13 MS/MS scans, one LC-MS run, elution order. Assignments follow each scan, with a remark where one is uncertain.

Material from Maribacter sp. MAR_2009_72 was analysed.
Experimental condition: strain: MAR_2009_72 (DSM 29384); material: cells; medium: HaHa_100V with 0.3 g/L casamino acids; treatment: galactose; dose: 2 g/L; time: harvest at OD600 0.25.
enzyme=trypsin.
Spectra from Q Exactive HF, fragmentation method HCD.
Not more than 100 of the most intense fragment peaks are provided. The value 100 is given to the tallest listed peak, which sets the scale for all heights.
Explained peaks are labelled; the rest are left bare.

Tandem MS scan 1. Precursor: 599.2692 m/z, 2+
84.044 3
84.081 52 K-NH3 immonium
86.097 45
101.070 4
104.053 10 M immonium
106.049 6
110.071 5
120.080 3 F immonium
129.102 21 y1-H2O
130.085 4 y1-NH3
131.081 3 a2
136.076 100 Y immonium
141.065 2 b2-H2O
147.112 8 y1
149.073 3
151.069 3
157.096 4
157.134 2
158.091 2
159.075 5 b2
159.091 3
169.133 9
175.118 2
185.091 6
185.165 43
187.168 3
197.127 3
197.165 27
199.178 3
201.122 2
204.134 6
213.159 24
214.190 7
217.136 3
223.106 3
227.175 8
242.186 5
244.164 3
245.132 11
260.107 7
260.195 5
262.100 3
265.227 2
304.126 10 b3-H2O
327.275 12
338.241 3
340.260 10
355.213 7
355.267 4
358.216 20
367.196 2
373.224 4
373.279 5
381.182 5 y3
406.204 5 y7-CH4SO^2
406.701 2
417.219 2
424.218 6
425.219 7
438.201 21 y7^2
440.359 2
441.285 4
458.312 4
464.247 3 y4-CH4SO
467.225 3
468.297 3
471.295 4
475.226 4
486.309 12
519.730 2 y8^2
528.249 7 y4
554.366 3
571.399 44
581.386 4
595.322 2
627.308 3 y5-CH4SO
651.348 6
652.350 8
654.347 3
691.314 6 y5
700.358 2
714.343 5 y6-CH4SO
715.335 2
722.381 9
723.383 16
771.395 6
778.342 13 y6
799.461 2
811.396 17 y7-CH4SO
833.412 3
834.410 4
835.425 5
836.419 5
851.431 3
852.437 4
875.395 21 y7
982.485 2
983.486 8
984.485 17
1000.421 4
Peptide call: ASYPSYFM(+15.99)SK picked at isotope +1
Probability correct: 95%
Could also be: none found
Calculated monoisotopic mass: 1195.5220 Da; Order not shown by the fragments: A1-S2, M8-S9

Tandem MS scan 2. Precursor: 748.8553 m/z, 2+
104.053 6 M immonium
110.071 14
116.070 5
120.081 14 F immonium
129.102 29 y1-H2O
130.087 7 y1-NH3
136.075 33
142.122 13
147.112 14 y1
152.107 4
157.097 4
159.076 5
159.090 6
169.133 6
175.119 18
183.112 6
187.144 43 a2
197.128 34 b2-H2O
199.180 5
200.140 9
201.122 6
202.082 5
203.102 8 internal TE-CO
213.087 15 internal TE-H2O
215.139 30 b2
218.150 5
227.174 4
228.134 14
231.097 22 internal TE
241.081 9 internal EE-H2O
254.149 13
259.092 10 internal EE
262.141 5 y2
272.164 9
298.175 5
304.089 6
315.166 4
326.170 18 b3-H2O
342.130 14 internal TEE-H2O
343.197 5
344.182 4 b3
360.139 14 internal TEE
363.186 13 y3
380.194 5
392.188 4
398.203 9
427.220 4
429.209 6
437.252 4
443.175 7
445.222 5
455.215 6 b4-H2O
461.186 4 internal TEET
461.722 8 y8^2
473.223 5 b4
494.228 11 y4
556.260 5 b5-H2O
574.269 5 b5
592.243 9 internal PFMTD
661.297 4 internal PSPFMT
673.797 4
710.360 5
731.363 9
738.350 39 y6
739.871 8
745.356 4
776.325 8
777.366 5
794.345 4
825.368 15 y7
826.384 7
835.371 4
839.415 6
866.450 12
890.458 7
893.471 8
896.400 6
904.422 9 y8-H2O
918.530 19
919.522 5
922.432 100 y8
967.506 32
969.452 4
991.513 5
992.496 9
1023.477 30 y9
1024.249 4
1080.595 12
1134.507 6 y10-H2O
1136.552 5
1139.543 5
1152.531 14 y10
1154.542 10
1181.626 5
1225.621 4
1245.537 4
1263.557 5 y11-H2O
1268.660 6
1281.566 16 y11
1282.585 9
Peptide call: LTEETPSPFMTDK picked at isotope +1
Probability correct: 99%
Could also be: none found
Calculated monoisotopic mass: 1494.6912 Da; Order not shown by the fragments: L1-T2, P8-F9

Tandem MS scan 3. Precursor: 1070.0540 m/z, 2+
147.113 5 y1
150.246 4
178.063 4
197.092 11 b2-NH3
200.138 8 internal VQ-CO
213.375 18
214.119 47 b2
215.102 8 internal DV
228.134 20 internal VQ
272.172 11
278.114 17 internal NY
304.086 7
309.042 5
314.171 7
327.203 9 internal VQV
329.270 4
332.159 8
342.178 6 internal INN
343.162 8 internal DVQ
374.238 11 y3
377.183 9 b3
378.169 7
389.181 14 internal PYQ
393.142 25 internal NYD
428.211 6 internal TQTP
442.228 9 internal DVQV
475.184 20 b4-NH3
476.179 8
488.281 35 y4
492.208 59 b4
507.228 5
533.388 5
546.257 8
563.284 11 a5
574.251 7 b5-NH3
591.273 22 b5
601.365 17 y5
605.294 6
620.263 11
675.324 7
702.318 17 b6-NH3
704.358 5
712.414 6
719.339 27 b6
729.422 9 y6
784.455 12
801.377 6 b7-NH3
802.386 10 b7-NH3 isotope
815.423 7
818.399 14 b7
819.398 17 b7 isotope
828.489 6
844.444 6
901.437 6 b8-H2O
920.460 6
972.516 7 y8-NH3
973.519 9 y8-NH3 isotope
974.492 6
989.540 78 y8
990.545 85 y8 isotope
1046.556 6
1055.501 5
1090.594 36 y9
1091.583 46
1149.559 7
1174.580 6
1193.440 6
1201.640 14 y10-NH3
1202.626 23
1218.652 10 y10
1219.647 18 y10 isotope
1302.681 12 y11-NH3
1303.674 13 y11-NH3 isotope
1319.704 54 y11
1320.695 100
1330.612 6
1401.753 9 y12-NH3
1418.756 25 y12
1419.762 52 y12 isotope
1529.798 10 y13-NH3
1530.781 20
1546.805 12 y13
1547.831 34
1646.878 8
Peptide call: VNYDVQVTQTPYQINNIK picked at isotope +2
Probability correct: 98%
Could also be: none found
Calculated monoisotopic mass: 2136.0851 Da; Order not shown by the fragments: V1-N2, P11-Y12, N16-I17

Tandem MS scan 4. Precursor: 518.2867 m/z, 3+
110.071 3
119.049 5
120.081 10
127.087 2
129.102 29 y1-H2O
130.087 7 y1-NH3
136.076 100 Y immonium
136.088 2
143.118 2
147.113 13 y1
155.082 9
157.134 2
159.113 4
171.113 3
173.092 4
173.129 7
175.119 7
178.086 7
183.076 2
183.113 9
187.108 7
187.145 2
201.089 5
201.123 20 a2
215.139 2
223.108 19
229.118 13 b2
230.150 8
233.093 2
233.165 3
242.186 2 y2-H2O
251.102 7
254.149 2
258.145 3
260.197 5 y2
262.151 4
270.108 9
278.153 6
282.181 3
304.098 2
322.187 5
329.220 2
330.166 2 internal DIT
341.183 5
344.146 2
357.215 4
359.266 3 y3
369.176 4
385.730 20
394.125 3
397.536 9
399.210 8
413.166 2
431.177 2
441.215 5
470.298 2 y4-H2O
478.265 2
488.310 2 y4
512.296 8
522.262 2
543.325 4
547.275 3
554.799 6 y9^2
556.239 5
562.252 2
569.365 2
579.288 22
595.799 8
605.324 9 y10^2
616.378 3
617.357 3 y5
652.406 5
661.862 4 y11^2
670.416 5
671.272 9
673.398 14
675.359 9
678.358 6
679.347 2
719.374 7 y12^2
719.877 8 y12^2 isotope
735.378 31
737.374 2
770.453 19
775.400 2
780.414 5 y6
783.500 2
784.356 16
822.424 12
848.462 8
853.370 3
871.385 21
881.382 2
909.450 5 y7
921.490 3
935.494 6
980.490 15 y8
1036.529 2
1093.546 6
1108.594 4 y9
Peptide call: LDITKAEYEEVLK picked at isotope +2
Probability correct: 99%
Could also be: none found
Calculated monoisotopic mass: 1549.8239 Da; Order not shown by the fragments: none

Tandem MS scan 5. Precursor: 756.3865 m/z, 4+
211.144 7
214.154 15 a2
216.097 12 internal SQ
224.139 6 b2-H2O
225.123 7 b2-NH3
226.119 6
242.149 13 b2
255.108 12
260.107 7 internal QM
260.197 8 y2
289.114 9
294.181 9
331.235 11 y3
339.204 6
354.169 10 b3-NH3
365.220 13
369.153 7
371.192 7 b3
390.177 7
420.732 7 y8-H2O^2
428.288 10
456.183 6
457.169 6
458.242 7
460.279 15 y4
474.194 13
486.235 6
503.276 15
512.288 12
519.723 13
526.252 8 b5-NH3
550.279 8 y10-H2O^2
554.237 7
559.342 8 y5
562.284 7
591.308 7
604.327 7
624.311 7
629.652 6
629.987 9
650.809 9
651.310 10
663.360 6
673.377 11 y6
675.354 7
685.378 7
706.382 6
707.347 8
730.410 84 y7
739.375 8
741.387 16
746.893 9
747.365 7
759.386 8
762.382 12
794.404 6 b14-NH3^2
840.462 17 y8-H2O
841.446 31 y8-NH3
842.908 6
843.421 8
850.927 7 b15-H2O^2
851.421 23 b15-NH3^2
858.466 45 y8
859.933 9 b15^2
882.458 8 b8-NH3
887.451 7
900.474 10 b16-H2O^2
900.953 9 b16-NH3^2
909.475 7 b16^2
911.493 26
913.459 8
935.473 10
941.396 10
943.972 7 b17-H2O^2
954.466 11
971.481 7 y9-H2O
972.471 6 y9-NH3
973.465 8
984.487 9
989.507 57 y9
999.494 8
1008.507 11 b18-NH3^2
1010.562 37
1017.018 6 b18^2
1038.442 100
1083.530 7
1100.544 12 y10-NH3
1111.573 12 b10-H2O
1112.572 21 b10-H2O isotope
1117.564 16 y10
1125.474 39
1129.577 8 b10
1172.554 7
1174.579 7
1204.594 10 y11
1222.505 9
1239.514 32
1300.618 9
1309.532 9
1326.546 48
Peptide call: QLEATKVETEKFEANVSQMQGNVEALK picked at isotope +1
Probability correct: 99%
Could also be: none found
Calculated monoisotopic mass: 3020.5125 Da; Order not shown by the fragments: Q1-L2, A4-E10, K11-N15, L26-K27

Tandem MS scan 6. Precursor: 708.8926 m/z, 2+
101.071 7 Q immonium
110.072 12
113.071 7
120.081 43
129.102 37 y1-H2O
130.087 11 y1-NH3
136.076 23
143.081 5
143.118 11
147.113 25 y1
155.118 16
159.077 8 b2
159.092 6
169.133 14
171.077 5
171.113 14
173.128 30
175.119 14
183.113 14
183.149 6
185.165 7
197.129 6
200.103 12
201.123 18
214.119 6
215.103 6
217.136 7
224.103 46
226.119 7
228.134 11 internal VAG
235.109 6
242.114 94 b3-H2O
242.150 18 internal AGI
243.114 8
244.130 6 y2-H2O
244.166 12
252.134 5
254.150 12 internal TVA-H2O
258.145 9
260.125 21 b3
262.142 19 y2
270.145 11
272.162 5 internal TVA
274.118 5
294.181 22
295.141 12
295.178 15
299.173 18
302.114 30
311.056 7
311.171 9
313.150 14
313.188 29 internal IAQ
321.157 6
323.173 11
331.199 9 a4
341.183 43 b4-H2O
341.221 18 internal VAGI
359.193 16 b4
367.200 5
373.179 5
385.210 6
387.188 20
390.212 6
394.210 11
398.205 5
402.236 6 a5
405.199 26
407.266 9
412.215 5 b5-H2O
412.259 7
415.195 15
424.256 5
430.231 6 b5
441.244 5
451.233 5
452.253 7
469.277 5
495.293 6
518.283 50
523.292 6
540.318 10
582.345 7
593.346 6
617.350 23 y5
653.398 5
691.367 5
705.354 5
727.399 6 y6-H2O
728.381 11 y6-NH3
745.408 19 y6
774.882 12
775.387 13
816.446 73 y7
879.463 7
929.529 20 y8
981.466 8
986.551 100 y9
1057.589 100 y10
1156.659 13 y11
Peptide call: ASTVAGIAQILEDK picked at isotope +1
Probability correct: 99%
Could also be: none found
Calculated monoisotopic mass: 1414.7668 Da; Order not shown by the fragments: A1-S2, I10-E12

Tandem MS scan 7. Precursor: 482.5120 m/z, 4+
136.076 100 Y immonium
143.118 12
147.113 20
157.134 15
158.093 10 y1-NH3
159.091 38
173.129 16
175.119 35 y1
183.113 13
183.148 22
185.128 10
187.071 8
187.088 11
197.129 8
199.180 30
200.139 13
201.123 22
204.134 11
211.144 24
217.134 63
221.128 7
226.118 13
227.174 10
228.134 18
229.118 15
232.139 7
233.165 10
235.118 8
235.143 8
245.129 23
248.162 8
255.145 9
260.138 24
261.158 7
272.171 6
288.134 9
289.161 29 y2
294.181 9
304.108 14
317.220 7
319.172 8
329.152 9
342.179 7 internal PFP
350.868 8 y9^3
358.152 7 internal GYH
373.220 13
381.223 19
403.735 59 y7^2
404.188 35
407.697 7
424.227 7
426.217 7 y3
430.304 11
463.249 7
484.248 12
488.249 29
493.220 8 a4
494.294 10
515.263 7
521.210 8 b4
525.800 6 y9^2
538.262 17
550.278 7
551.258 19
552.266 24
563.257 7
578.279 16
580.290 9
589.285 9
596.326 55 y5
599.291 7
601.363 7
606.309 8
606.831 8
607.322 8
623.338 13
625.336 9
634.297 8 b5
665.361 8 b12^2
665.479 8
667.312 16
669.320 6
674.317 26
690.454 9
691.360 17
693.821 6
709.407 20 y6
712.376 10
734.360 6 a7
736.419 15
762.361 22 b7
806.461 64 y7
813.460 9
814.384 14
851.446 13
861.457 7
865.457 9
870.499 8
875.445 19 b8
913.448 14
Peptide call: YGYHIAGIPFPLLGHNR picked at isotope +2
Probability correct: 99%
Could also be: none found
Calculated monoisotopic mass: 1924.0108 Da; Order not shown by the fragments: Y1-H4, A6-G7, P9-F10, L13-G14

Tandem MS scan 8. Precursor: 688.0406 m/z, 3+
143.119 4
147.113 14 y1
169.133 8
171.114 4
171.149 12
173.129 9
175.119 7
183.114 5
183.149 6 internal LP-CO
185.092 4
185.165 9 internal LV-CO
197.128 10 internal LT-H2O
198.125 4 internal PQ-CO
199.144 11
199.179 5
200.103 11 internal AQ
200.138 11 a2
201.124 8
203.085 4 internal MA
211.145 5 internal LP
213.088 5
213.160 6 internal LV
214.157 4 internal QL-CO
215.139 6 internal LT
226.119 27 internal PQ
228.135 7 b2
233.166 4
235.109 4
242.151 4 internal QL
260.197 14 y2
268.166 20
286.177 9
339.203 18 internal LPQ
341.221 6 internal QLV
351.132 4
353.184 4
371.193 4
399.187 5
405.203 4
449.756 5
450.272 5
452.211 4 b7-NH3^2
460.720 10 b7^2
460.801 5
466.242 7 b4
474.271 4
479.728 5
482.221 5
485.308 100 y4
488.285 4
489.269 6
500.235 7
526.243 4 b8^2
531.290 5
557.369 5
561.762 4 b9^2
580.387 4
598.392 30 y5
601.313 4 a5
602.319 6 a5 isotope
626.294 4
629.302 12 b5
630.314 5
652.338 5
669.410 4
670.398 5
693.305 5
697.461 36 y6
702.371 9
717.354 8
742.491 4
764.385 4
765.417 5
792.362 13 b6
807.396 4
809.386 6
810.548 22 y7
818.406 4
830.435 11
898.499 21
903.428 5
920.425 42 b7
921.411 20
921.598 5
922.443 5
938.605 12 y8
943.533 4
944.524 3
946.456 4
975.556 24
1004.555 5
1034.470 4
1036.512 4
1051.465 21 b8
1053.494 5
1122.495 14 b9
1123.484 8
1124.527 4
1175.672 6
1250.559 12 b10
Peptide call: NLTHYYQMAQLVLPQLK picked at isotope +2
Probability correct: 99%
Could also be: none found
Calculated monoisotopic mass: 2059.0925 Da; Order not shown by the fragments: N1-L2, T3-H4, P14-Q15

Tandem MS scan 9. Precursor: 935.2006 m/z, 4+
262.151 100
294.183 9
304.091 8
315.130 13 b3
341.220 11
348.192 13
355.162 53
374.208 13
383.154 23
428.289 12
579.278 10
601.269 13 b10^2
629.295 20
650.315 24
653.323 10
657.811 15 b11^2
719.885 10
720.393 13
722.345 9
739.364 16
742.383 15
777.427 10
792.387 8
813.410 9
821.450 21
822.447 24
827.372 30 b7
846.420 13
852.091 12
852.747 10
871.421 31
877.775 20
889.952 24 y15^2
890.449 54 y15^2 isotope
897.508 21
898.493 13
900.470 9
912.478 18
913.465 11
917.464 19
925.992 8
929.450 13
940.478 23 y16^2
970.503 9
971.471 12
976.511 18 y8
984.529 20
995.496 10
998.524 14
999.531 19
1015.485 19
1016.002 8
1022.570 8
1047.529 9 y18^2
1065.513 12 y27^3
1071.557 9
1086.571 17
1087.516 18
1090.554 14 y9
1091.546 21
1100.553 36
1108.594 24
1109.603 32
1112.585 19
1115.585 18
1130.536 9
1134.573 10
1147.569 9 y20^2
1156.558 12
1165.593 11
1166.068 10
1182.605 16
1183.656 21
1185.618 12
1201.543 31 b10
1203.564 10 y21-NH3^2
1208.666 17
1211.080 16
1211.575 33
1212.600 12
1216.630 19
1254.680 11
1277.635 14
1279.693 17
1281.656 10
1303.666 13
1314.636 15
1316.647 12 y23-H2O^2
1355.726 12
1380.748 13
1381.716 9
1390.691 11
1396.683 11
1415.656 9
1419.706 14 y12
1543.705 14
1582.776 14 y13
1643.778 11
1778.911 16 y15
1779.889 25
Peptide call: GEQIDHFPYNIEAEN(+0.98)VTPVYTEVNGWKEDLTK picked at isotope +1
Probability correct: 75%
Could also be: GEQIDHFPYNIEAENVTPVYTEVN(+0.98)GWKEDLTK picked at isotope +1, probability 5%; GEQIDHFPYNIEAENVTPVYTEVNGWKEDLTK picked at isotope +2, probability 5%

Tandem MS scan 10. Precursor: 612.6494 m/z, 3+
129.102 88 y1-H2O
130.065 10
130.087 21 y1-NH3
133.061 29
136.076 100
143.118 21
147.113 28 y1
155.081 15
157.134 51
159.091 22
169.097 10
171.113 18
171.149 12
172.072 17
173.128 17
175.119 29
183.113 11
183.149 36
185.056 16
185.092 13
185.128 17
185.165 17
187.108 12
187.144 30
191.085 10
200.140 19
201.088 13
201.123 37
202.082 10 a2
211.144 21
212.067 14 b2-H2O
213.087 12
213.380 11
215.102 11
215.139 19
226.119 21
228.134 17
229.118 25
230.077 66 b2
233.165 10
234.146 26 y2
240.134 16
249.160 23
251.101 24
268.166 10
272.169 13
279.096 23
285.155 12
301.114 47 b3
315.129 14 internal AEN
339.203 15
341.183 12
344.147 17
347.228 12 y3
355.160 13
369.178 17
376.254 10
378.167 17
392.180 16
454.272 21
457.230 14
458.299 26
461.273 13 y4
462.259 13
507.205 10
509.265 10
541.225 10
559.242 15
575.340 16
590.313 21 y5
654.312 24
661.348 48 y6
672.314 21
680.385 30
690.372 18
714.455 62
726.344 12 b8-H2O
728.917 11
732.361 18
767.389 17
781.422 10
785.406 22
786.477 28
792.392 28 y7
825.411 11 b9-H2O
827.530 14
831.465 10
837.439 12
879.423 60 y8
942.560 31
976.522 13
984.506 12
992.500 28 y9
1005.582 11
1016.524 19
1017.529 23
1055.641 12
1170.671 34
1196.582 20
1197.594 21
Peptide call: DNAIGTTAVLSMAENLSK picked at isotope +1
Probability correct: 99%
Could also be: none found
Calculated monoisotopic mass: 1833.9142 Da; Order not shown by the fragments: D1-N2, I4-V9

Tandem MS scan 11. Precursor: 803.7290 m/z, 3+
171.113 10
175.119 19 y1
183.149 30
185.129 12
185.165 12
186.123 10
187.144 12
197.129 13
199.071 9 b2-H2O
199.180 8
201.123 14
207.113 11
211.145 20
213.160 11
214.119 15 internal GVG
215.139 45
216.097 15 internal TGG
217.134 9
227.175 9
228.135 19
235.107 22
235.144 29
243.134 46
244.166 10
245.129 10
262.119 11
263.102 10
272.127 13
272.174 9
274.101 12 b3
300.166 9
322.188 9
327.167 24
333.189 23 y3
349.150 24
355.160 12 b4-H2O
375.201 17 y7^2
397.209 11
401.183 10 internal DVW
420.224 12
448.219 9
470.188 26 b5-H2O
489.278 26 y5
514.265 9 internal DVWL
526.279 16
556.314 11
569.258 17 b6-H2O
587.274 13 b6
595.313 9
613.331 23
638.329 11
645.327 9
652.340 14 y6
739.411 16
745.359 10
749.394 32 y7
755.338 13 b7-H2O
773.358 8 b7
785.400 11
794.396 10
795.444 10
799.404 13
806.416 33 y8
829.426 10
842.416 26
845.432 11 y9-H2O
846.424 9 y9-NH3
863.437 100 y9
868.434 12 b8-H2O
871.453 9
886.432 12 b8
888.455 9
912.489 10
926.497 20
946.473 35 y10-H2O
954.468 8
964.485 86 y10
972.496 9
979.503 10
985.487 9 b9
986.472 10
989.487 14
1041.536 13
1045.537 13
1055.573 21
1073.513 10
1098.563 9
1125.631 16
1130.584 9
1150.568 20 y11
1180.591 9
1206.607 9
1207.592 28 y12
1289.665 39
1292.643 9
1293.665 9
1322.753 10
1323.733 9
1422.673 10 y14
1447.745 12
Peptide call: ESGVDVWLVNTGWTGGPYGVGTR picked at isotope +2
Probability correct: 98%
Could also be: none found
Calculated monoisotopic mass: 2406.1604 Da; Order not shown by the fragments: E1-G3, V4-V6, N10-T11, G19-V20, G21-T22

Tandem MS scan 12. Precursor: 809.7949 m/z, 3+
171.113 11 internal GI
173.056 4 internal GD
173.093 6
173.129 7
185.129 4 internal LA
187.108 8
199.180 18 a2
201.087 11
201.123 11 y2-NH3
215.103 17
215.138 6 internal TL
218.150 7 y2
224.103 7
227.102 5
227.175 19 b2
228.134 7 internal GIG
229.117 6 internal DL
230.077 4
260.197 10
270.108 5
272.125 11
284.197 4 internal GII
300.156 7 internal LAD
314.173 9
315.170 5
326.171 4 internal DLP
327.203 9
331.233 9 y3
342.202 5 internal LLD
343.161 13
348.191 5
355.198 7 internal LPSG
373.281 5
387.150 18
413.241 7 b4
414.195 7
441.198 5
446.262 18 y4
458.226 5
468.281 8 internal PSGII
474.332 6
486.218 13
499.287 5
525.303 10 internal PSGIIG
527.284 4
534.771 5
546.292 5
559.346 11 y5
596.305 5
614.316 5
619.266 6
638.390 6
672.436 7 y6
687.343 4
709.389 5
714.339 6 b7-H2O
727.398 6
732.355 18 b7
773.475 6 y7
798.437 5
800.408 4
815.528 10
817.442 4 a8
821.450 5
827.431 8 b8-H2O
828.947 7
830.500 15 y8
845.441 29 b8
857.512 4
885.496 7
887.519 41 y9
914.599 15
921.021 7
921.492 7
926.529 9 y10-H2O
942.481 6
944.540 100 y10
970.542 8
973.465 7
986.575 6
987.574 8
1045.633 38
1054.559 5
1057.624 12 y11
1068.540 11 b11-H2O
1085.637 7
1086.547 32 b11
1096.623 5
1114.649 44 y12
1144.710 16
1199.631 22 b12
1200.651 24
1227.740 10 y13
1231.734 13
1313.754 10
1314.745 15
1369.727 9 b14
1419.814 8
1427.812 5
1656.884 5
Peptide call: ILADFGDLPSGIIGIGGGTLLDLAK picked at isotope +1
Probability correct: 99%
Could also be: none found
Calculated monoisotopic mass: 2425.3468 Da; Order not shown by the fragments: A3-D4, F5-D7, P9-G11, A24-K25

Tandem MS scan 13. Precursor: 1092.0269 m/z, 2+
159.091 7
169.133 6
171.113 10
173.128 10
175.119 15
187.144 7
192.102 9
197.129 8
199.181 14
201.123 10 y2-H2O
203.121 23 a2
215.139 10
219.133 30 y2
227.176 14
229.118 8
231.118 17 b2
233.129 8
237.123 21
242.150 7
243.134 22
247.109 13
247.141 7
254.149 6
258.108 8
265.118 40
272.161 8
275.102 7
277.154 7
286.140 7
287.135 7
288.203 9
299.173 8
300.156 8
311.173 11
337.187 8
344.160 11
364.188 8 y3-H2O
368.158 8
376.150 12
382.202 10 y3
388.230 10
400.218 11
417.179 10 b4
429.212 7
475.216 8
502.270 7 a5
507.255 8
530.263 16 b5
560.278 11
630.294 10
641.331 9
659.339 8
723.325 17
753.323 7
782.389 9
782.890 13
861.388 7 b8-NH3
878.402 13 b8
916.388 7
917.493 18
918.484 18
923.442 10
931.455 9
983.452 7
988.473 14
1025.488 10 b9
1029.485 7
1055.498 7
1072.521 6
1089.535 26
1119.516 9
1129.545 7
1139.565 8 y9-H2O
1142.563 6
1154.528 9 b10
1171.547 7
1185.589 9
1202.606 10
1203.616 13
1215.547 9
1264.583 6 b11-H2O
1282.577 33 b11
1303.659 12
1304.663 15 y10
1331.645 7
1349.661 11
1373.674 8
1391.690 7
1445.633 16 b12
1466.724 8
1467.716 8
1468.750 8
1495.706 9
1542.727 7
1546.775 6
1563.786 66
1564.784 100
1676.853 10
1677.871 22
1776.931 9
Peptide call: MVEGLSNFFEQYLLEYTV picked at isotope +1
Probability correct: 99%
Could also be: none found
Calculated monoisotopic mass: 2181.0340 Da; Order not shown by the fragments: M1-V2, E3-G4, S6-F8, L13-E15, T17-V18